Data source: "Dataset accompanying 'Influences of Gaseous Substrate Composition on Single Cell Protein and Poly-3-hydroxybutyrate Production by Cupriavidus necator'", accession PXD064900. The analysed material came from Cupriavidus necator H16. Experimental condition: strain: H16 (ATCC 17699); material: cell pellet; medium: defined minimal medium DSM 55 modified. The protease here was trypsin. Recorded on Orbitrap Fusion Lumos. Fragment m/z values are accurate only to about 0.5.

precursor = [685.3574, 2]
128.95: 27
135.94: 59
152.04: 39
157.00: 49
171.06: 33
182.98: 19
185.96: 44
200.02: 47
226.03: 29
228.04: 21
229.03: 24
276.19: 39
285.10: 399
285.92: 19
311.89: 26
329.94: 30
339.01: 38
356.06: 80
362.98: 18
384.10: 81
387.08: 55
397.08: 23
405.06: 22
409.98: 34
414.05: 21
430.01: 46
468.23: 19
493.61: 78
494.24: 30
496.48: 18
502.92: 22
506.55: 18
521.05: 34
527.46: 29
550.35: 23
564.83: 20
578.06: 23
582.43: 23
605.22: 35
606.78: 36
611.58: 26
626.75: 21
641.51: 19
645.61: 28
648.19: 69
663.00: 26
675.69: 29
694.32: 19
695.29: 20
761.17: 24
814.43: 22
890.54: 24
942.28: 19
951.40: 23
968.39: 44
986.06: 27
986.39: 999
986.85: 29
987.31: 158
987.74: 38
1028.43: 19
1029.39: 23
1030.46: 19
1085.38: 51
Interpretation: VGQVPQLGADETR
Match probability: 99%
Mods: none
Chemical formula: C57H96N18O21
Calculated mass: 1368.6997 Da
Share of listed intensity explained: 53%
Protein match: NADP-dependent succinate-semialdehyde dehydrogenase I (gabD3, Q0K100)
Neutral mass: 1368.700 Da
Residues whose order the peaks leave open: V1-Q3, P5-L7, G8-D10, T12-R13
Peaks accounted for:
986.39 y(9)
285.10 b(3)
384.10 b(4)
356.06 a(4)
648.19 y(6)
387.08 y(3)-18
1085.38 y(10)
968.39 y(9)-18
276.19 y(2)
128.95 a(2)
405.06 y(3)